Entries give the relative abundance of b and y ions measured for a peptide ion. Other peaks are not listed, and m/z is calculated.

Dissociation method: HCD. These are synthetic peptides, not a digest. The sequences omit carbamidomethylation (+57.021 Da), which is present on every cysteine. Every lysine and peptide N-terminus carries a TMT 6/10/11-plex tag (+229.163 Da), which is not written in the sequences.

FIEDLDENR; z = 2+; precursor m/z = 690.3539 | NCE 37
<pre>
175.12 = 500 (y(1))
289.16 = 719 (y(2))
377.24 = 619 (b(1))
418.20 = 929 (y(3))
490.32 = 290 (b(2))
533.23 = 70 (y(4))
619.37 = 260 (b(3))
646.32 = 689 (y(5))
734.39 = 999 (b(4))
761.34 = 170 (y(6))
847.48 = 130 (b(5))
890.39 = 120 (y(7))
962.50 = 569 (b(6))
1003.47 = 190 (y(8))
1091.55 = 110 (b(7))
</pre>

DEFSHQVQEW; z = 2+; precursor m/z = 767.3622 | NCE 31
<pre>
205.10 = 120 (y(1))
334.14 = 30 (y(2))
345.20 = 50 (b(1))
423.20 = 210 (b(5) 2+)
462.20 = 30 (y(3))
474.24 = 100 (b(2))
487.23 = 999 (b(6) 2+)
536.77 = 390 (b(7) 2+)
600.80 = 310 (b(8) 2+)
621.31 = 130 (b(3))
665.32 = 180 (b(9) 2+)
708.34 = 390 (b(4))
826.38 = 20 (y(6))
845.40 = 440 (b(5))
973.46 = 300 (b(6))
1072.53 = 140 (b(7))
1200.58 = 20 (b(8))
</pre>

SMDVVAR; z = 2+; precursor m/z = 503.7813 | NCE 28
<pre>
175.12 = 679 (y(1))
246.16 = 50 (y(2))
317.20 = 80 (b(1))
444.29 = 999 (y(4))
448.24 = 40 (b(2))
563.27 = 959 (b(3))
662.34 = 290 (b(4))
690.36 = 50 (y(6))
761.41 = 270 (b(5))
832.44 = 250 (b(6))
</pre>

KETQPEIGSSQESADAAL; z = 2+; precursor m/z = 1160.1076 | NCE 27
<pre>
587.43 = 50 (b(1))
714.91 = 30 (b(9) 2+)
716.47 = 30 (b(2))
758.42 = 30 (b(10) 2+)
804.37 = 10 (y(8))
817.52 = 30 (b(3))
822.45 = 90 (b(11) 2+)
886.98 = 320 (b(12) 2+)
891.41 = 10 (y(9))
930.49 = 190 (b(13) 2+)
945.58 = 300 (b(4))
966.01 = 260 (b(14) 2+)
1023.52 = 999 (b(15) 2+)
1035.46 = 30 (y(11))
1059.04 = 749 (b(16) 2+)
1094.56 = 719 (b(17) 2+)
1148.54 = 20 (y(12))
1171.67 = 110 (b(6))
1284.76 = 160 (b(7))
1341.78 = 20 (b(8))
1374.64 = 90 (y(14))
1428.81 = 30 (b(9))
1643.90 = 10 (b(11))
</pre>

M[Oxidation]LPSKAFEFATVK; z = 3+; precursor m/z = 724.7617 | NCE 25
<pre>
376.28 = 969 (y(1))
377.21 = 340 (b(1))
475.34 = 350 (y(2))
490.29 = 400 (b(2))
516.32 = 210 (b(5) 2+)
551.84 = 340 (b(6) 2+)
576.39 = 729 (y(3))
625.37 = 589 (b(7) 2+)
689.89 = 989 (b(8) 2+)
749.96 = 130 (y(9) 2+)
763.43 = 539 (b(9) 2+)
794.50 = 689 (y(5))
798.95 = 729 (b(10) 2+)
842.00 = 999 (y(11) 2+)
849.47 = 460 (b(11) 2+)
898.54 = 519 (y(12) 2+)
923.54 = 290 (y(6))
1070.61 = 190 (y(7))
1141.65 = 150 (y(8))
</pre>

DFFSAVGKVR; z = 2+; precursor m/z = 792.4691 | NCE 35
<pre>
175.12 = 430 (y(1))
274.19 = 50 (y(2))
345.20 = 999 (b(1))
473.31 = 20 (y(7) 2+)
492.27 = 430 (b(2))
546.84 = 50 (y(8) 2+)
620.37 = 529 (y(9) 2+)
631.45 = 30 (y(3))
639.33 = 170 (b(3))
655.88 = 150 (b(8) 2+)
688.47 = 150 (y(4))
705.41 = 150 (b(9) 2+)
726.37 = 140 (b(4))
787.54 = 100 (y(5))
797.40 = 140 (b(5))
858.57 = 100 (y(6))
896.47 = 110 (b(6))
945.60 = 200 (y(7))
953.49 = 30 (b(7))
1092.67 = 190 (y(8))
1239.74 = 300 (y(9))
1409.82 = 130 (b(9))
</pre>

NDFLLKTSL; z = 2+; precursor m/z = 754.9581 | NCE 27
<pre>
344.21 = 160 (b(1))
459.24 = 999 (b(2))
595.37 = 719 (b(6) 2+)
606.31 = 160 (b(3))
645.89 = 549 (b(7) 2+)
677.44 = 240 (y(4))
689.41 = 639 (b(8) 2+)
719.39 = 230 (b(4))
790.52 = 200 (y(5))
832.48 = 190 (b(5))
903.61 = 140 (y(6))
1050.68 = 410 (y(7))
1165.70 = 100 (y(8))
</pre>

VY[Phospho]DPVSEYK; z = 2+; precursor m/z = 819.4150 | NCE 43
<pre>
329.24 = 490 (b(1))
376.28 = 430 (y(1))
539.34 = 390 (y(2))
572.27 = 260 (b(2))
668.38 = 90 (y(3))
687.30 = 999 (b(3))
755.41 = 320 (y(4))
784.35 = 70 (b(4))
854.48 = 50 (y(5))
883.42 = 60 (b(5))
951.53 = 380 (y(6))
1066.56 = 40 (y(7))
1262.55 = 20 (b(8))
</pre>

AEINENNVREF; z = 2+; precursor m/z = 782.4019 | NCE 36
<pre>
166.09 = 50 (y(1))
301.21 = 410 (b(1))
430.25 = 999 (b(2))
451.23 = 150 (y(3))
543.33 = 519 (b(3))
550.30 = 210 (y(4))
635.34 = 529 (b(9) 2+)
657.38 = 549 (b(4))
664.34 = 140 (y(5))
699.86 = 200 (b(10) 2+)
778.38 = 569 (y(6))
786.42 = 719 (b(5))
900.46 = 519 (b(6))
907.43 = 200 (y(7))
1014.51 = 759 (b(7))
1021.47 = 519 (y(8))
1113.57 = 250 (b(8))
1134.55 = 599 (y(9))
1263.60 = 549 (y(10))
</pre>